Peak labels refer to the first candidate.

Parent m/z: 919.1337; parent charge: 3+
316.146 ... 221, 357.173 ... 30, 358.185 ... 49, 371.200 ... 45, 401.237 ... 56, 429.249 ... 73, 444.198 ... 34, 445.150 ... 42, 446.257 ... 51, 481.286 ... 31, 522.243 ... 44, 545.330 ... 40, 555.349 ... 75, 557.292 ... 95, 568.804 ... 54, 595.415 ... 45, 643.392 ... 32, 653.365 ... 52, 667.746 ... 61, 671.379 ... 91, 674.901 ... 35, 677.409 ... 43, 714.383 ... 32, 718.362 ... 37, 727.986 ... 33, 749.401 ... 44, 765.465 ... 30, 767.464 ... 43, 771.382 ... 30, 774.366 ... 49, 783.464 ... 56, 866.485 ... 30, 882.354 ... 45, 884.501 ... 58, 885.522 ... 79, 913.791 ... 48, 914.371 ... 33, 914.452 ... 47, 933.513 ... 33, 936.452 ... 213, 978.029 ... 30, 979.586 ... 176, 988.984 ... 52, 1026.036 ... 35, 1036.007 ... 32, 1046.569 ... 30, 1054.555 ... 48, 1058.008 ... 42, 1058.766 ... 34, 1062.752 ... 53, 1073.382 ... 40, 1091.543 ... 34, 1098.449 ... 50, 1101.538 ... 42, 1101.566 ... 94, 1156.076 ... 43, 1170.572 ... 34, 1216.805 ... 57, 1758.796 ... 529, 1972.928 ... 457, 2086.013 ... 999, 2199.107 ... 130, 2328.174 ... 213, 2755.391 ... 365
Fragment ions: {"316.146": "b3", "429.249": "y4-H2O", "557.292": "b5", "765.465": "b7-H2O", "783.464": "b7", "866.485": "b8-H2O", "884.501": "b8", "936.452": "y16++", "979.586": "b9-H2O", "1091.543": "y19-NH3++", "1758.796": "y15", "1972.928": "y17", "2086.013": "y18", "2199.107": "y19", "2755.391": "precursor"}
Sequences that fit:
  SLDLQILTLPDNPGVYQYYDKDGK: good, 90%
Modified residues: none; Formula: C125H191N29O41; Precursor mass error: +1.5 ppm; Share of listed intensity explained: 59%; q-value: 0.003; Source protein: UvrABC system protein C (uvrC, A5FM03); Precursor neutral mass: 2754.379 Da; Specificity: one end was not made by the enzyme; Stretches of unproven order: S1-D3, L4-Q5, P10-K24

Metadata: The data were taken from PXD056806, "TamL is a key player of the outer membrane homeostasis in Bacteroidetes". Species sampled: Flavobacterium johnsoniae. The sample: medium: CYE medium. The sample was digested using trypsin. MS instrument: timsTOF Pro.